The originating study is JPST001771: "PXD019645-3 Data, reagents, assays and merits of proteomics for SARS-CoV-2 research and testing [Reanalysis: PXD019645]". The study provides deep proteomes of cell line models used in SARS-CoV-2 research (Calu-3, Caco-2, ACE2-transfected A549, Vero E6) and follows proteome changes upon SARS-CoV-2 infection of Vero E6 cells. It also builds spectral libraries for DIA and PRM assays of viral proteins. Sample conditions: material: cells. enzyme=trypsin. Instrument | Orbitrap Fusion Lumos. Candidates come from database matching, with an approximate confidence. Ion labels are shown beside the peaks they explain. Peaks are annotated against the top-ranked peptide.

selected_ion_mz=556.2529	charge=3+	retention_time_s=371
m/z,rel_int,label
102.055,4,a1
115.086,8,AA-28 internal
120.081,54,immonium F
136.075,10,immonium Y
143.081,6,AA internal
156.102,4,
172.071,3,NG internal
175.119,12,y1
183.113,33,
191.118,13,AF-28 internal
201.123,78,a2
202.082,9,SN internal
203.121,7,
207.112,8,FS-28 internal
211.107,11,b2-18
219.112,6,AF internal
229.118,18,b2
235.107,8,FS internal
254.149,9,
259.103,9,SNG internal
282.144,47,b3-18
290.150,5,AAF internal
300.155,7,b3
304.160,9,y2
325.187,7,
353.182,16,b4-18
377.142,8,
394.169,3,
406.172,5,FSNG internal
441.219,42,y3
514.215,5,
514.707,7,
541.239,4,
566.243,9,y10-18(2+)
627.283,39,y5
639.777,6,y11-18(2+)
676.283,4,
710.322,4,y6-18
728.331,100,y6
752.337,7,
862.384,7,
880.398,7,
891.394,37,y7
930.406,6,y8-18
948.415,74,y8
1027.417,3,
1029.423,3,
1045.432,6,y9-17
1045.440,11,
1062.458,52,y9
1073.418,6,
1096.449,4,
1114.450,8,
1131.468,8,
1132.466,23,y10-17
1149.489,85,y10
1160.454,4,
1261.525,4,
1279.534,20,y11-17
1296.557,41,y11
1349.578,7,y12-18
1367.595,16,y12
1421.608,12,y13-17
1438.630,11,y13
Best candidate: EVAAFSNGYTADHER
Match confidence: 0.99
Elemental formula: C71H103N21O26; Mass error: -0.9 ppm; Cleavages seen: 12 of 14; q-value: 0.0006; Observed mass: 1665.737 Da; Order not shown by the fragments: E1-V2, A11-D12